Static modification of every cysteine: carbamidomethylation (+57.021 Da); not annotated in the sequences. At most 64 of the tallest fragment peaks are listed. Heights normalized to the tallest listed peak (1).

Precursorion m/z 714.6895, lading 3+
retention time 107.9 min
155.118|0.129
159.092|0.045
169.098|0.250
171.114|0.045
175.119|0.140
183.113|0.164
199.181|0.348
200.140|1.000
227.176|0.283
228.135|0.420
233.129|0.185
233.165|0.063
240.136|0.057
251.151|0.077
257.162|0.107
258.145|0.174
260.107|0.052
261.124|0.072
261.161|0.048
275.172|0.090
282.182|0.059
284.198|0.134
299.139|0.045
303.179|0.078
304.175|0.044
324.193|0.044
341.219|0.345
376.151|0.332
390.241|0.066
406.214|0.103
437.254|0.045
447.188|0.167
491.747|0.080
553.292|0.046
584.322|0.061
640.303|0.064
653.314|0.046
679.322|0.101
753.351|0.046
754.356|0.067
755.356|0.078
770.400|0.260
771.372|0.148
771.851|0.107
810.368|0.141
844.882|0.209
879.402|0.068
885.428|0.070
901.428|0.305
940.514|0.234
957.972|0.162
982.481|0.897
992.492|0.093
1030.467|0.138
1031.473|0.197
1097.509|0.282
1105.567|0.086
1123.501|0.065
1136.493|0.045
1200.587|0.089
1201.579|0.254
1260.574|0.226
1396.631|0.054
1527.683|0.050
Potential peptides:
- NLLLFFDRPSEPCFMQK, probability 0.99
Formula: C98H148N24O26S2 | Mass error: +1.3 ppm | Explained intensity: 32% | Neutral mass: 2141.047 Da | Residues the ladder does not order: N1-L2, F5-D7, P9-E11, P12-F14, Q16-K17
Ions assigned: a(2) at 200.140, b(2) at 228.135, b(3) at 341.219, y(14)++ at 901.428, y(13)++ at 844.882, y(2)-NH3 at 258.145, y(15)++ at 957.972, y(6) at 810.368, y(2)-H2O at 257.162, y(3) at 406.214, y(2) at 275.172, y(9) at 1123.501, y(10)++ at 640.303, b(3)-NH3 at 324.193

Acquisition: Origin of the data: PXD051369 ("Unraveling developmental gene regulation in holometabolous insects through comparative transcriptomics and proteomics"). This one is from Bombyx mori. The sample: material: whole animal; time: pupa, day 3 post-pupation; stage: pupa. Protease for the digest: trypsin. Instrument: Orbitrap Exploris 480; fragmentation: HCD.